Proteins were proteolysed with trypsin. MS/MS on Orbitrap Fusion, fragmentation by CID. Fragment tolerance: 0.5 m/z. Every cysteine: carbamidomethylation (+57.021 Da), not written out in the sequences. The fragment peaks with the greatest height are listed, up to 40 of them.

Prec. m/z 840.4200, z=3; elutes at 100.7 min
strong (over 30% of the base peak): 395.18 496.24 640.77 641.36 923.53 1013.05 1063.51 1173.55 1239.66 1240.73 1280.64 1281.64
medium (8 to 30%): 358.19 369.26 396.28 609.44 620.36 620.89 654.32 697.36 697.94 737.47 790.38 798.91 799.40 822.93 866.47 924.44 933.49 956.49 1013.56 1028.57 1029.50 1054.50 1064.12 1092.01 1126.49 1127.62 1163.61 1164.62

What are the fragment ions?
369.26: y_6++ | 395.18: y_3 | 396.28: y_3 13C | 496.24: y_4 | 609.44: y_5 | 620.36: b_12++ | 640.77: y_11++ | 697.36: y_12++ | 737.47: y_6 | 799.40: b_15++ | 866.47: y_7 | 923.53: y_8 | 924.44: y_8 13C | 1013.56: b_10 | 1028.57: y_18++ | 1063.51: b_20++ | 1092.01: b_21++ | 1126.49: b_11 | 1173.55: b_22++ | 1239.66: b_12 | 1240.73: b_12 13C | 1280.64: y_11 | 1281.64: y_11 13C

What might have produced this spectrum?
ASAPHIFTSTILPMEGEQITGYR, probability 0.99

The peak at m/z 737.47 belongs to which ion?
Identity of m/z 737.47: y_6 - the last 6 residues (QITGYR), charge 1+.